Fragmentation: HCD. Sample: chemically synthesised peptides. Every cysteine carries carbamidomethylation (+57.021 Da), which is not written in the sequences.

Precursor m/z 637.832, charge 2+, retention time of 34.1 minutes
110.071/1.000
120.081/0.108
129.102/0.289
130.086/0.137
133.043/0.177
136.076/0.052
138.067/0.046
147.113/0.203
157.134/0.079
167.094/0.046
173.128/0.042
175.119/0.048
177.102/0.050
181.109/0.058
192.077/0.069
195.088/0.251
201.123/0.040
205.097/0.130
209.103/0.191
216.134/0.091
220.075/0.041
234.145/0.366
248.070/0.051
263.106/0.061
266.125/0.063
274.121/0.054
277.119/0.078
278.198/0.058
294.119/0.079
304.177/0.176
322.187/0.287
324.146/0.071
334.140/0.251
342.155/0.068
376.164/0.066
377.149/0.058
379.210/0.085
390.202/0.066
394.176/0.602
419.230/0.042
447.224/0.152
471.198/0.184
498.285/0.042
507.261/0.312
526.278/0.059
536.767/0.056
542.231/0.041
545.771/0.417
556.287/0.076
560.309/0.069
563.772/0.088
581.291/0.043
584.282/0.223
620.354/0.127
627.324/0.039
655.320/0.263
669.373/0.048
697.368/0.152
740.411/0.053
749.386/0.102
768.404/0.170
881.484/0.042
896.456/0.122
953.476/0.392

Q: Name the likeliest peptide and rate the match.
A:
- LAHGFEILCSK [near certain, 99%]

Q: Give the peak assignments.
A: 147.113 -> y1 +K | 234.145 -> y2 +S | 394.176 -> y3 +C | 507.261 -> y4 +L | 749.386 -> y6 +EI | 896.456 -> y7 +F | 953.476 -> y8 +G | 545.771 -> y9(2+) +H | 581.291 -> y10(2+) +A | 322.187 -> b3 +LAH | 379.210 -> b4 +G | 526.278 -> b5 +F | 655.320 -> b6 +E | 768.404 -> b7 +I | 881.484 -> b8 +L | 129.102 -> y1-18 | 130.086 -> y1-17 | 216.134 -> y2-18 | 376.164 -> y3-18 | 377.149 -> y3-17 | 536.767 -> y9-18(2+) | 304.177 -> b3-18 | 157.134 -> a2 | 498.285 -> a5 | 627.324 -> a6 | 740.411 -> a7 | 167.094 -> int. HG-28 | 177.102 -> int. GF-28 | 181.109 -> int. AH-28 | 195.088 -> int. HG | 205.097 -> int. GF | 209.103 -> int. AH | 220.075 -> int. CS-28 | 248.070 -> int. CS | 266.125 -> int. AHG | 274.121 -> int. LC | 277.119 -> int. FE | 334.140 -> int. GFE | 342.155 -> int. HGF | 390.202 -> int. FEI | 447.224 -> int. GFEI | 471.198 -> int. HGFE | 110.071 -> imm. H | 120.081 -> imm. F | 133.043 -> imm. C(cam)

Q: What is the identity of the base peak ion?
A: m/z 110.071 = imm. H; the immonium ion of histidine.